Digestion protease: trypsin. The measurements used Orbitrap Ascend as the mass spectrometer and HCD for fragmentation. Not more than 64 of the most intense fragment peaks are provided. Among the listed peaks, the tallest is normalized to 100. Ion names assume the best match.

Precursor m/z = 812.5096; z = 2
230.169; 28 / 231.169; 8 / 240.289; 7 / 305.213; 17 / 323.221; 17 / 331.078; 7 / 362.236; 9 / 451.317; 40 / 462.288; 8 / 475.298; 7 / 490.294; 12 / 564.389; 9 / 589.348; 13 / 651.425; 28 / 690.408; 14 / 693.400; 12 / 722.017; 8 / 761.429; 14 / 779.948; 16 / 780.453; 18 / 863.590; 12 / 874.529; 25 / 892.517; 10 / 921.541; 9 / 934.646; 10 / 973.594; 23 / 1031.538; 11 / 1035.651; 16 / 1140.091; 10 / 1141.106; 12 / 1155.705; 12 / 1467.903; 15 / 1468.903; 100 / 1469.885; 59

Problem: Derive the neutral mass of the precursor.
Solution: With 1.00728 as the proton mass, (m/z − 1.00728) × 2 = 1623.005 Da.

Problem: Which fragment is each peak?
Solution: 451.317 y1 +K(+304.21) | 651.425 y3 +SL | 863.590 y5 +LV | 362.236 b1 +(+304.21)-G | 490.294 b2 +Q | 690.408 b4 +VT | 874.529 b6 +AL | 973.594 b7 +V | 1155.705 b9-H2O | 305.213 whole tag

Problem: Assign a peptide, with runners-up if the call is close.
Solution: (+304.21)-GQVTALVSLK(+304.21)
Confidence: firm
Runners-up: nothing close